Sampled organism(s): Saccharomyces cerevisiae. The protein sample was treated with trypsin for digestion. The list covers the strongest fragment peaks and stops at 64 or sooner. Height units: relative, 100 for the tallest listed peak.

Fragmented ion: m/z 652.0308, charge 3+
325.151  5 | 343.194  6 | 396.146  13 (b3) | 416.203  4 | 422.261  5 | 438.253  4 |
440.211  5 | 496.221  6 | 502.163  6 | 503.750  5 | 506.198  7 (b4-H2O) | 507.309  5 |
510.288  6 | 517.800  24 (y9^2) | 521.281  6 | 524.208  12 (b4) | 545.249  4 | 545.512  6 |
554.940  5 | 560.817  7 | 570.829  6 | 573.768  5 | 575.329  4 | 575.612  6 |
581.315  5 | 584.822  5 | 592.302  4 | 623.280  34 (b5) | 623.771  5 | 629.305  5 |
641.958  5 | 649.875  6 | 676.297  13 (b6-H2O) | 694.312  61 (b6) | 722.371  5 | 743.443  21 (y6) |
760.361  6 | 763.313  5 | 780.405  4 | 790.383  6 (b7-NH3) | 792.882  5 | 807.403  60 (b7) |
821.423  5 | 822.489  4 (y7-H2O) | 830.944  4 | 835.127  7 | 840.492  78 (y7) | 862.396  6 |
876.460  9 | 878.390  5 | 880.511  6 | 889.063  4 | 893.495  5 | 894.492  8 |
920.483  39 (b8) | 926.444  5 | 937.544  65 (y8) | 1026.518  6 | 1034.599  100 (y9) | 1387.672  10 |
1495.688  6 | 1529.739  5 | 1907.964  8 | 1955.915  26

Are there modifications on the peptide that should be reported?
No modification to report.

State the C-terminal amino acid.
Arginine (R)

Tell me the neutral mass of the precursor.
1953.071 Da, obtained as 3 × (m/z − 1.00728).

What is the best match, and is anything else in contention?
EHEQVALIPPPPTEKIR, 99%

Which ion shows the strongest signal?
The peak at m/z 1034.599 belongs to y9, i.e. the last 9 residues (PPPPTEKIR), charge 1+.